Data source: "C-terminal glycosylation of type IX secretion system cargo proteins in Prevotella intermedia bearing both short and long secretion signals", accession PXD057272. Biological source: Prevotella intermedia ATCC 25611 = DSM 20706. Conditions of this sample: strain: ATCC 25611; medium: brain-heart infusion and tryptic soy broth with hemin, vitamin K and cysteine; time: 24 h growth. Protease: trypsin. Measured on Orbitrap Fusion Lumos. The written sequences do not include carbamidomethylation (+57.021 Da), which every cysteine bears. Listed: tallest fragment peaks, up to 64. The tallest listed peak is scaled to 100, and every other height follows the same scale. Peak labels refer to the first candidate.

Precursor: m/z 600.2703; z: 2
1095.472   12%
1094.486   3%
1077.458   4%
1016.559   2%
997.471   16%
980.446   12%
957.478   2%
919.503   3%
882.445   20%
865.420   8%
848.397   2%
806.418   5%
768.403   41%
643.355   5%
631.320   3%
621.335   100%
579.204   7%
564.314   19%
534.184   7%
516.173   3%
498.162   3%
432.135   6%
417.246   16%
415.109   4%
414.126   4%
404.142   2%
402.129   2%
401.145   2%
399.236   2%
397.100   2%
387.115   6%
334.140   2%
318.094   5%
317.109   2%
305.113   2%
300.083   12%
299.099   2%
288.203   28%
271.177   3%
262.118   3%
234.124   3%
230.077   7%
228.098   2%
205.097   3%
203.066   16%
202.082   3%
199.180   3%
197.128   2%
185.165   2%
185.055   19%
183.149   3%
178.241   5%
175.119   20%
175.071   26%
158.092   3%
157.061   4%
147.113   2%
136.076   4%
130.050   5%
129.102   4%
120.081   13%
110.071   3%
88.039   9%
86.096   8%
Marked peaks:
mz,ion
621.335,y_5
768.403,y_6
288.203,y_2
175.071,a_2
175.119,y_1
882.445,y_7
564.314,y_4
185.055,b_2-H2O
997.471,y_8
417.246,y_3
203.066,b_2
120.081,imm F
300.083,b_3-H2O
980.446,y_8-NH3
88.039,a_1
865.420,y_7-NH3
86.096,imm L/I
579.204,b_5
230.077,int DN
432.135,b_4
318.094,b_3
414.126,b_4-H2O
415.109,b_4-NH3
158.092,y_1-NH3
234.124,int NF-CO
205.097,int FG
202.082,int DN-CO
262.118,int NF
271.177,y_2-NH3
299.099,int SDN-H2O
399.236,y_3-H2O
317.109,int SDN
404.142,a_4
334.140,int GFE
Match: DSDNFGFELR - 99%
Formula: C52H74N14O19
Calculated monoisotopic mass: 1198.5255 Da
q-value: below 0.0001